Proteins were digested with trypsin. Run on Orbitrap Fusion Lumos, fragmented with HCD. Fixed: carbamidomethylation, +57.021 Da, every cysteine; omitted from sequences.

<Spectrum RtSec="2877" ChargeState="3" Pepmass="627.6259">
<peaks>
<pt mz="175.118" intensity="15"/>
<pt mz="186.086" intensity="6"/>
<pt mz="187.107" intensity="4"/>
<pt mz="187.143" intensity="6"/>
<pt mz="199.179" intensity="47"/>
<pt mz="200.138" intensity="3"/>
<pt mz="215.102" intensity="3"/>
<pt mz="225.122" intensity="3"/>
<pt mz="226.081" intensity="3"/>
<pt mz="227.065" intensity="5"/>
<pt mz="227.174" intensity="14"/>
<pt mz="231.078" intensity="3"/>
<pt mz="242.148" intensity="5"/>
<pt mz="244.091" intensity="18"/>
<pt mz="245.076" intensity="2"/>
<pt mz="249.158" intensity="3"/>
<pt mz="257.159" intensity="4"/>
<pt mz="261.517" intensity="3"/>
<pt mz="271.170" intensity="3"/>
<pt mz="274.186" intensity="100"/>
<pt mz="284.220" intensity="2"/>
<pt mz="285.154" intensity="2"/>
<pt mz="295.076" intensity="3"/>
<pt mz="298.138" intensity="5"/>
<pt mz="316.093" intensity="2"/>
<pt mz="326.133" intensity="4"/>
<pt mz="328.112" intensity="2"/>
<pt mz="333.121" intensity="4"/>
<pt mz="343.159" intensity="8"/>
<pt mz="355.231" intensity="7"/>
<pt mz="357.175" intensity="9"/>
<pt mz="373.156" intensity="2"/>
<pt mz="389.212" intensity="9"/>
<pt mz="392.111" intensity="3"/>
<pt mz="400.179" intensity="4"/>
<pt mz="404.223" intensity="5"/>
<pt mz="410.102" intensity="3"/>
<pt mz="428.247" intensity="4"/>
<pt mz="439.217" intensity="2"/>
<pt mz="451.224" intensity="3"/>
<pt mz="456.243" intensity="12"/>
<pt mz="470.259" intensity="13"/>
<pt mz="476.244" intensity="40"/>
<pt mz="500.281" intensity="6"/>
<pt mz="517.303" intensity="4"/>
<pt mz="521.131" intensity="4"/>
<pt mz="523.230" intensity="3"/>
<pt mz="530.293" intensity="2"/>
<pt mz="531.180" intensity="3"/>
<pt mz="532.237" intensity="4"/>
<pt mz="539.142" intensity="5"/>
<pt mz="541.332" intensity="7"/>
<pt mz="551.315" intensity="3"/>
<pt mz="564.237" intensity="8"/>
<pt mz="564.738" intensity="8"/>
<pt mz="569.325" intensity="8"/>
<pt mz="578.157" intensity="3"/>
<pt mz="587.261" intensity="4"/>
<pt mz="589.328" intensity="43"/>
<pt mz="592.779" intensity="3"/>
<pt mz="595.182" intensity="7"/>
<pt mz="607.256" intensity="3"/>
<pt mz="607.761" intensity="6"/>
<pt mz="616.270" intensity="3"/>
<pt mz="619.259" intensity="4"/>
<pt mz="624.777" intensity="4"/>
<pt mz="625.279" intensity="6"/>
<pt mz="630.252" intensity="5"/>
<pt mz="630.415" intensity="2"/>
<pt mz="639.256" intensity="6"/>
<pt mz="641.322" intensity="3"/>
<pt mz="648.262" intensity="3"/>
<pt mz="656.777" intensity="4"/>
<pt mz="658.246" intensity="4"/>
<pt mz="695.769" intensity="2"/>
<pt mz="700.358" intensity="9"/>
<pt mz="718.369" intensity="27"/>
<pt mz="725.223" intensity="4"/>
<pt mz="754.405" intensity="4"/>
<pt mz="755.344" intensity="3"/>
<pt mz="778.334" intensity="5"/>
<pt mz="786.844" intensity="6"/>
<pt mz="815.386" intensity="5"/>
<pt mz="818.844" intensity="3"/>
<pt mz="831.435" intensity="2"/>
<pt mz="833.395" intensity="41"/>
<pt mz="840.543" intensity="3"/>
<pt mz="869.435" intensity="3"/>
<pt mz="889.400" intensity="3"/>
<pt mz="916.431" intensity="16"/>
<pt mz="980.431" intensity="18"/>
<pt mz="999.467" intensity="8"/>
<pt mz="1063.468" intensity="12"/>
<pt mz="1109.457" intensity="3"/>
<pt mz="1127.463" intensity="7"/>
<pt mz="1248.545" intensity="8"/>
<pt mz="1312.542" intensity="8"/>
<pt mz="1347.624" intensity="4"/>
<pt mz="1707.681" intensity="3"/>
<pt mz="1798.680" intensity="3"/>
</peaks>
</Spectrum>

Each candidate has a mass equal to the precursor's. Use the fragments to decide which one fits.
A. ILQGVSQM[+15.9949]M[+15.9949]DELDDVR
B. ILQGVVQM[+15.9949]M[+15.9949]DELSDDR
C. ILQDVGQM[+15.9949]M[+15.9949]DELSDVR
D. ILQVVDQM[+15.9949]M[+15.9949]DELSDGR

C (ILQDVGQM[+15.9949]M[+15.9949]DELSDVR). b and y ions matched in the spectrum: 5 for A, 3 for B, 17 for C and 4 for D.

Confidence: confident, 99%
Ion assignments:
175.118	y1
186.086	GQ internal
187.107	DV-CO internal
199.179	a2
215.102	DV internal
227.065	DE-H2O internal
227.174	b2
242.148	LQ internal
244.091	QD internal
245.076	DE internal
257.159	y2-NH3
274.186	y2
285.154	VGQ internal
295.076	M[+15.9949]M[+15.9949] internal
333.121	GQM[+15.9949] internal
343.159	QDV internal
355.231	b3
357.175	LQD internal
389.212	y3
392.111	M[+15.9949]DE internal
400.179	QDVG internal
410.102	M[+15.9949]M[+15.9949]D internal
456.243	LQDV internal
470.259	b4
476.244	y4
532.237	y9-CH4SO++
539.142	M[+15.9949]M[+15.9949]DE internal
541.332	a5
551.315	b5-H2O
564.237	y9++
564.738	y9++ isotope
569.325	b5
589.328	y5
619.259	y10-H2O++
624.777	y11-CH4SO++
625.279	y11-CH4SO++ isotope
648.262	y11-NH3++
656.777	y11++
700.358	y6-H2O
718.369	y6
754.405	b7
815.386	y7-H2O
818.844	y14-H2O++
833.395	y7
916.431	y8-CH4SO
980.431	y8
1063.468	y9-CH4SO
1109.457	y9-H2O
1127.463	y9
1248.545	y11-CH4SO
1312.542	y11